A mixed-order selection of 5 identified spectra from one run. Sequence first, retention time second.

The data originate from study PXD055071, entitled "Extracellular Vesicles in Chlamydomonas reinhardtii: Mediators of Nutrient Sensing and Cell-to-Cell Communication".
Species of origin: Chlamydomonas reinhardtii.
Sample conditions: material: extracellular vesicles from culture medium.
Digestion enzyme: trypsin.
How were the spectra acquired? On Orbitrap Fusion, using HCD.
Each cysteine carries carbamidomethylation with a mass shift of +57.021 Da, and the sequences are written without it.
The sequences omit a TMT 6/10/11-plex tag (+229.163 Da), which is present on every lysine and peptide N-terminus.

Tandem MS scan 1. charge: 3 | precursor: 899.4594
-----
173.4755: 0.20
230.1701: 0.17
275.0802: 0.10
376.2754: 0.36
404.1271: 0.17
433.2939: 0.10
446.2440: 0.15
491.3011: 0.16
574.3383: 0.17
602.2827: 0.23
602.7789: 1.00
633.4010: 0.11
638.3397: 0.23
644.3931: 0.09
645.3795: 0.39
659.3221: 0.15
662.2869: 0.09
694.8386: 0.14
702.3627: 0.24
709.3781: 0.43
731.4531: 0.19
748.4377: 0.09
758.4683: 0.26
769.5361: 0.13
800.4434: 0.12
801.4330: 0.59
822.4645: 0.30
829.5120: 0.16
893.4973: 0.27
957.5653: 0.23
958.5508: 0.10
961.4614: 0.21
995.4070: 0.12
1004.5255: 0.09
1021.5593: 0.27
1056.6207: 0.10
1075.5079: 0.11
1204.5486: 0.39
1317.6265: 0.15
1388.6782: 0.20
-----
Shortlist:
1) TN[+0.9840]QQVCNELASTVQALAM[+15.9949]DK - 0.95
Ions assigned:
ion	m/z
y1	376.2754
y2	491.3011
y3	638.3397
y4	709.3781
y5	822.4645
y6	893.4973
y7	1021.5593
b2	446.2440
b4	702.3627
b5	801.4330
b6	961.4614
b7	1075.5079
b8	1204.5486
b9	1317.6265
b10	1388.6782
y3-CH4SO	574.3383
y4-CH4SO	645.3795
y7-NH3	1004.5255
y8-CH4SO	1056.6207
internal CN	275.0802
internal CNE	404.1271
intact tag	230.1701
Retention time: 35.1 min

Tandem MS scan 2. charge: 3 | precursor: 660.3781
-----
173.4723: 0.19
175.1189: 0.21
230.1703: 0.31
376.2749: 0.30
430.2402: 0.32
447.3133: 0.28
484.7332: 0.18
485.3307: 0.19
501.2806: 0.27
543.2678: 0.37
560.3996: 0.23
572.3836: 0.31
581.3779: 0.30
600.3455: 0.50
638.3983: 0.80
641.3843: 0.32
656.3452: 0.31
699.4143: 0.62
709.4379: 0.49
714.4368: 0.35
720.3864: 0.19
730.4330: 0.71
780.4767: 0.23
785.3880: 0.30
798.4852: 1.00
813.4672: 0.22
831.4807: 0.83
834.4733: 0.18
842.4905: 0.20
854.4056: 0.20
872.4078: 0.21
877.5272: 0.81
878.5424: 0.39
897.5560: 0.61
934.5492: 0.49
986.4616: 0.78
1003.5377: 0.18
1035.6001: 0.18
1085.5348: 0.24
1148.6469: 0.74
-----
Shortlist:
1) AALSSATP[+15.9949]TGPAAGPLPVR - 0.90
Ions assigned:
ion	m/z
y1	175.1189
y5	581.3779
y6	638.3983
y7	709.4379
y8	780.4767
y9	877.5272
y10	934.5492
y11	1035.6001
y12	1148.6469
b3	485.3307
b6	730.4330
b7	831.4807
b5-H2O	641.3843
b7-H2O	813.4672
intact tag	230.1703
Retention time: 21.3 min

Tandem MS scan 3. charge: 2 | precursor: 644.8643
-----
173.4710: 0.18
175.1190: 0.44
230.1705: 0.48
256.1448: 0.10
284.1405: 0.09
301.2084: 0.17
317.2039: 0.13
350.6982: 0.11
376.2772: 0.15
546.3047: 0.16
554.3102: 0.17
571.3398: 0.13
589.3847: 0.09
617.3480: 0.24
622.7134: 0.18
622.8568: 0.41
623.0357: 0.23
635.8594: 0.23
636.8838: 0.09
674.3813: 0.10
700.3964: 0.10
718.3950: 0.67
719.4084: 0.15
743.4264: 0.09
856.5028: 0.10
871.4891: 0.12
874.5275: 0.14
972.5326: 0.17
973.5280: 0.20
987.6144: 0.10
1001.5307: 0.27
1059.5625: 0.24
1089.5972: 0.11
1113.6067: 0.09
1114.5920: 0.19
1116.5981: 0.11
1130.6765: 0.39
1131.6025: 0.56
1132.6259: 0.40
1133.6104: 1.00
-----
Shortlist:
1) STQATPWLR - 0.99
Ions assigned:
ion	m/z
y1	175.1190
y4	571.3398
y6	743.4264
y7	871.4891
y8	972.5326
b1	317.2039
b3	546.3047
b4	617.3480
b5	718.3950
b7	1001.5307
y4-NH3	554.3102
b5-H2O	700.3964
prec-H2O^2	635.8594
intact tag	230.1705
y8 13C	973.5280
Retention time: 18.5 min

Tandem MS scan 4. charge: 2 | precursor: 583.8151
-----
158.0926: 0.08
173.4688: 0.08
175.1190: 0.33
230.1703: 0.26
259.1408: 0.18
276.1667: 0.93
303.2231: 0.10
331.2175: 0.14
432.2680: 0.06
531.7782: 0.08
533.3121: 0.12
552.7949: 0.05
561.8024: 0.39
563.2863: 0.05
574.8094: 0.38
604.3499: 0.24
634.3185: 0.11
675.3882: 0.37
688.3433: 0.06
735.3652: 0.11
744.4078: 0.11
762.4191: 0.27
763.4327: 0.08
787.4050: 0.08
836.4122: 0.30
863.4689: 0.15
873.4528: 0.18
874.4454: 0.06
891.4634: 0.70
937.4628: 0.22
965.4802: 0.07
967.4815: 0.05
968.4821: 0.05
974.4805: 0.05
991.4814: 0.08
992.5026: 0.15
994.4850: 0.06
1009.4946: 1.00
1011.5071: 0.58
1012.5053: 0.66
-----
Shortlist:
1) TTTAASETR - 0.99
Ions assigned:
ion	m/z
y1	175.1190
y2	276.1667
y5	563.2863
y6	634.3185
y7	735.3652
y8	836.4122
b1	331.2175
b2	432.2680
b3	533.3121
b4	604.3499
b5	675.3882
b6	762.4191
b7	891.4634
b8	992.5026
y1-NH3	158.0926
y2-NH3	259.1408
b6-H2O	744.4078
b7-H2O	873.4528
a1	303.2231
a7	863.4689
prec-H2O^2	574.8094
intact tag	230.1703
Retention time: 5.2 min

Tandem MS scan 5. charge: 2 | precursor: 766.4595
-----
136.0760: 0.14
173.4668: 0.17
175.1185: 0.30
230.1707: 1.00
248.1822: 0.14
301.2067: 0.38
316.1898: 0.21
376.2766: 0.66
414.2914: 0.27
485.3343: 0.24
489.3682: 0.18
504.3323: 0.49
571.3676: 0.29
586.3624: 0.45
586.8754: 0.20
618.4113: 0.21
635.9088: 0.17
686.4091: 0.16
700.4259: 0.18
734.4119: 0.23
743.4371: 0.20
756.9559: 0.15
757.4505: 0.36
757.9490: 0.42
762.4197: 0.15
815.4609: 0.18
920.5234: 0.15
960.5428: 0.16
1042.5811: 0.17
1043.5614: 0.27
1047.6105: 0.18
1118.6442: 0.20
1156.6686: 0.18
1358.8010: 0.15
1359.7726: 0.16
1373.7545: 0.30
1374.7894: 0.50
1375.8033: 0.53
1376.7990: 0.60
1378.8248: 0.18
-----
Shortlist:
1) AIASNQ[+0.9840]VEIK - 0.90
2) AIASN[+0.9840]QVEIK - 0.10
Too few site-determining ions to place the modification firmly.
Ions assigned, taking the likeliest candidate:
ion	m/z
y1	376.2766
y2	489.3682
y3	618.4113
y6	960.5428
y7	1047.6105
y8	1118.6442
b1	301.2067
b2	414.2914
b3	485.3343
b5	686.4091
b6	815.4609
b8	1043.5614
b9	1156.6686
prec-H2O^2	757.4505
prec-NH3^2	757.9490
intact tag	230.1707
Retention time: 19.9 min